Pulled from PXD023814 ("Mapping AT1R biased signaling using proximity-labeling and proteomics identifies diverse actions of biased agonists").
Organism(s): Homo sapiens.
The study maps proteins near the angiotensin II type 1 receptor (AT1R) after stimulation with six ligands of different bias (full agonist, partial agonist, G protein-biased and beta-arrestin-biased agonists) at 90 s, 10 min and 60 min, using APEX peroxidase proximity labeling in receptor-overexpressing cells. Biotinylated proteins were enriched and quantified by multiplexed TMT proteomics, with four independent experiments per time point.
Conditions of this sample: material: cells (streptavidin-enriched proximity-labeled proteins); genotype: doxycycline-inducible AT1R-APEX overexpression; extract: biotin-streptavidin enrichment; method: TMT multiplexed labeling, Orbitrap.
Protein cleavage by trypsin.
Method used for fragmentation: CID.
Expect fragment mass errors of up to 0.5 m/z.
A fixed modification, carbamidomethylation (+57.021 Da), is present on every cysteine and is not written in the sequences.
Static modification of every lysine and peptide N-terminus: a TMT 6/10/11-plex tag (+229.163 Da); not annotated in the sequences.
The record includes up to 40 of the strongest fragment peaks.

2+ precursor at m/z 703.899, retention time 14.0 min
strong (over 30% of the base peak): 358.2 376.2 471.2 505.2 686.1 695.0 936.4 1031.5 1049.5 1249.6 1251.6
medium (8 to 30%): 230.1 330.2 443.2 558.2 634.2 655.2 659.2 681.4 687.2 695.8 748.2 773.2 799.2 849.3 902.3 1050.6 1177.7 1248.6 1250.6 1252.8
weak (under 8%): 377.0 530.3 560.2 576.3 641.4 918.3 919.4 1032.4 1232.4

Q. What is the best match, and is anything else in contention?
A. QLSTNEEK - 0.99

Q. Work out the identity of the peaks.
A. a1 = 330.2 | b1 or y1-H2O = 358.2 | y1 = 376.2 | y1 iso1 = 377.0 | a2 = 443.2 | b2 = 471.2 | y2 = 505.2 | a3 = 530.3 | b3 = 558.2 | y3 = 634.2 | b4-H2O = 641.4 | b4 = 659.2 | precursor-H2O^2+ = 695.0 | y4 = 748.2 | b5 = 773.2 | y5 = 849.3 | b6 = 902.3 | y6-H2O = 918.3 | y6-NH3 = 919.4 | y6 = 936.4 | b7 = 1031.5 | y7 = 1049.5 | y7 iso1 = 1050.6

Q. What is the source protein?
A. Zinc transporter ZIP6 (SLC39A6, Q13433), residues 476 to 483.

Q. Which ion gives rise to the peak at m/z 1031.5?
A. That's b7 at m/z 1031.5, in other words the first 7 residues (QLSTNEE), charge 1+.

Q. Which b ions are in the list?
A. b2, b3, b4, b5, b6 and b7.

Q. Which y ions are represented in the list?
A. y1, y2, y3, y4, y5, y6 and y7.